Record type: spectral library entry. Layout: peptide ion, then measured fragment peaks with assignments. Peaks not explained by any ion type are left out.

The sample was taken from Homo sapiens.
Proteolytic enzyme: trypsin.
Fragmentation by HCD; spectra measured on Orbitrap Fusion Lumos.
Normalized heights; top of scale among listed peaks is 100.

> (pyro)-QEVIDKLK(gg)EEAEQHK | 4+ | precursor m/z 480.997
[185.165,36] internal VI-CO
[201.123,21] internal EV-CO
[213.087,20] a2
[213.158,9] internal VI
[229.118,15] internal EV
[241.081,32] b2
[244.128,13] internal DK
[266.160,11] y2-H2O
[271.138,11] y4++
[284.172,16] y2
[306.660,15] y5++
[312.157,12] a3
[340.150,19] b3
[357.215,11] internal IDK
[362.178,10] y6-H2O++
[412.229,12] y3
[490.251,48] y11+++
[490.587,54] y11+++ M+1
[527.947,45] y12+++
[541.271,22] y4
[556.771,16] y8++
[560.962,12] y13+++
[599.352,10] internal DKLK(gg)
[612.309,47] y5
[668.855,11] y10-NH3++
[677.361,26] y10++
[725.880,10] y11-H2O++
[726.368,26] y11-NH3++
[734.876,98] y11++
[735.376,100] y11++ M+1
[741.356,35] y6
[791.418,13] y12++
[791.914,18] y12++ M+1
[870.396,23] y7
[1112.552,14] y8
[1225.624,12] y9
Est. probability: 95%

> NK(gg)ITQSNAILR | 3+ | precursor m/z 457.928
[158.092,10] y1-NH3
[175.119,53] y1
[187.144,6] internal IT-CO
[202.082,9] internal SN
[212.103,6] internal TQ-H2O
[215.139,7] internal IT
[230.113,12] internal TQ
[271.177,19] y2-NH3
[273.120,9] internal SNA
[277.160,10] b4-H2O++
[286.164,9] b4++
[288.203,85] y2
[340.162,14] b2-NH3
[356.230,11] internal K(gg)I
[357.188,59] b2
[392.227,8] y7-H2O++
[401.288,74] y3
[453.248,6] b3-NH3
[470.273,39] b3
[472.325,100] y4
[553.310,12] b4-H2O
[569.340,16] y5-NH3
[571.321,16] b4
[586.367,61] y5
[655.385,6] y6-H2O
[656.373,31] y6-NH3
[673.399,84] y6
[699.379,10] b5
[784.431,20] y7-NH3
[786.413,9] b6
[801.457,17] y7
[885.476,9] y8-NH3
[902.504,11] y8
Est. probability: 98%

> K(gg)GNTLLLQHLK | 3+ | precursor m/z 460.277
[129.102,37] y1-H2O
[130.085,18] y1-NH3
[147.112,38] y1
[379.210,48] internal LQH
[397.259,28] y3
[507.302,23] y4-H2O
[508.293,28] y4-NH3
[515.259,62] b4
[525.313,38] y4
[628.345,23] b5
[638.401,100] y5
[751.481,75] y6
Est. probability: 99%